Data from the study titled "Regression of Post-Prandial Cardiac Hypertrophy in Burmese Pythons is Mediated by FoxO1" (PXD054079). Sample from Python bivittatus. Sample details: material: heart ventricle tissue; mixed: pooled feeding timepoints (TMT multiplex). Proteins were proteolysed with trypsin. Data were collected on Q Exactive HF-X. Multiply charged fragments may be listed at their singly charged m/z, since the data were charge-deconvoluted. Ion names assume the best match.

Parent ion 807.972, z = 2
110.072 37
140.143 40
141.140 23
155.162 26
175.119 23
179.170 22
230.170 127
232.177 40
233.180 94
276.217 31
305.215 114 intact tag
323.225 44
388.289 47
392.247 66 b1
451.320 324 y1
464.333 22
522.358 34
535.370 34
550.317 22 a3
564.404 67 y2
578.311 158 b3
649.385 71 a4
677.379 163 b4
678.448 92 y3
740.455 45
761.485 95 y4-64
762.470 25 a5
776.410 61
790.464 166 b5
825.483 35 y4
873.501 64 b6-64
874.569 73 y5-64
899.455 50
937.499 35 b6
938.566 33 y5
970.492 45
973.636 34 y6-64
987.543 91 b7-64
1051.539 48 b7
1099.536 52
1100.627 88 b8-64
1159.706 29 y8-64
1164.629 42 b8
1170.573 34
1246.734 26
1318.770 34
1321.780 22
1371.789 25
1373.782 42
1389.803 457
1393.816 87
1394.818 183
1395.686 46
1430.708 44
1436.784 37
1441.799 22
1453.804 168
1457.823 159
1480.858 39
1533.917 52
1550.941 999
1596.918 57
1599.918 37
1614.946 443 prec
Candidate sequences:
1. (tmtpro)-SGEVLM(ox)NIK(tmtpro), very strong
Modifications: a TMTpro tag on the N-terminus, oxidation on M6 and a TMTpro tag on K9
Theoretical neutral mass: 1613.9308 Da
Bonds covered: 7 of 8
Source protein: Eukaryotic translation initiation factor 3 subunit I (EIF3I, A0A9F2WDI5)
Position in protein: 177-185
Residues whose order the peaks leave open: G2-E3